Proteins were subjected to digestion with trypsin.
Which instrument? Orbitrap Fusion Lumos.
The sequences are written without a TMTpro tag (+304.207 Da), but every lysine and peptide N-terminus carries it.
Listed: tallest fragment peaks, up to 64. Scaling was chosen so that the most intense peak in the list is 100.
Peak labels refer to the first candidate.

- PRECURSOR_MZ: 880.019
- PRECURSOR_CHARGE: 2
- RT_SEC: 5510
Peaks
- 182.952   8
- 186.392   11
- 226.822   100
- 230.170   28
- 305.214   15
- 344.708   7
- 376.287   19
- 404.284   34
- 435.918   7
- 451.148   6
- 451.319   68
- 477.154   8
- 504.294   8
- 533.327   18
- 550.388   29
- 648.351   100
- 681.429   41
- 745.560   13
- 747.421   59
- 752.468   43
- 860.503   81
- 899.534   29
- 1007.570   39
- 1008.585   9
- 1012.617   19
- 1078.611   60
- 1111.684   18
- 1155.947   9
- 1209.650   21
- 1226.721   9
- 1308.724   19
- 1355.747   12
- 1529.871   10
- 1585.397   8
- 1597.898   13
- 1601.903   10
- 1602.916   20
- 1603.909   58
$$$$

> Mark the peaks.
y1 451.319
y2 550.388
y3 681.429
y4 752.468
y5 899.534
y6 1012.617
y7 1111.684
y8 1226.721
y9 1355.747
b1 404.284
b2 533.327
b3 648.351
b4 747.421
b5 860.503
b6 1007.570
b7 1078.611
b8 1209.650
b9 1308.724
a1 376.287
whole tag 305.214

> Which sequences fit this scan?
VEDVLFAMVK (confidence 99%)

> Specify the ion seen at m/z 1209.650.
The m/z 1209.650 peak is b8, meaning the first 8 residues (VEDVLFAM), charge 1+.